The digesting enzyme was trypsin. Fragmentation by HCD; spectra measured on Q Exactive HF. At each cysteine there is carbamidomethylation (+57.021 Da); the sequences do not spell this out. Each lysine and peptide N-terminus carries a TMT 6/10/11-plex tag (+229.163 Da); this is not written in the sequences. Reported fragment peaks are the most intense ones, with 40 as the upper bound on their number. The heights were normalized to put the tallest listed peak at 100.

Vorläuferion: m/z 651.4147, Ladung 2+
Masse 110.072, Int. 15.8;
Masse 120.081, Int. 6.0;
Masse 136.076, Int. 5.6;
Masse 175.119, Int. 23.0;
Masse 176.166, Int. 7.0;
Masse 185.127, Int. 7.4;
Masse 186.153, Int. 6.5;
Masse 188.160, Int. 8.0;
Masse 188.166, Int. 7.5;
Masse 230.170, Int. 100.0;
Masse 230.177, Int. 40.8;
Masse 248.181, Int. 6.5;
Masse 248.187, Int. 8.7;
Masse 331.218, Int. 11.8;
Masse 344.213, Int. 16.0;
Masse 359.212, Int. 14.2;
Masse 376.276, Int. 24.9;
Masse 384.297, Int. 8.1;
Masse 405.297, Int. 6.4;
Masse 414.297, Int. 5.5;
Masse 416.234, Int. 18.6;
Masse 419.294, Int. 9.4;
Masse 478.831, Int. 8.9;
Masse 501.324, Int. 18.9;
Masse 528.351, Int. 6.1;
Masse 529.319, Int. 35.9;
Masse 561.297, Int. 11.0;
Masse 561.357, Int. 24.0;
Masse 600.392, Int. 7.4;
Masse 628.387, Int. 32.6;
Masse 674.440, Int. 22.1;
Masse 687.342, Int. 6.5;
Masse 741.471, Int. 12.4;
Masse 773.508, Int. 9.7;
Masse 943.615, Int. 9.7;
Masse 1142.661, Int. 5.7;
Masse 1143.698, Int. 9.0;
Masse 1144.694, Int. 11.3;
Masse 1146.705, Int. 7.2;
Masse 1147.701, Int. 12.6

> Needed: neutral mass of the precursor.
From (m/z − 1.00728) × 2 we get 1300.815 Da.

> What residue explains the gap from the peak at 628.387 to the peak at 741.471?
The gap equals 113.084 and corresponds to leucine or isoleucine (L/I), which has a residue mass of 113.084.

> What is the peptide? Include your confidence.
EGLVLGQK [very strong]

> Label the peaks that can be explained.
[(230.170, "intact tag"), (331.218, "a1"), (359.212, "b1"), (376.276, "y1"), (416.234, "b2"), (501.324, "a3"), (529.319, "b3"), (561.357, "y3"), (600.392, "a4"), (628.387, "b4"), (674.440, "y4"), (741.471, "b5"), (773.508, "y5"), (943.615, "y7")]

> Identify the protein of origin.
Zinc finger FYVE domain-containing protein 16 (ZFYVE16, Q7Z3T8), residues 733 to 740.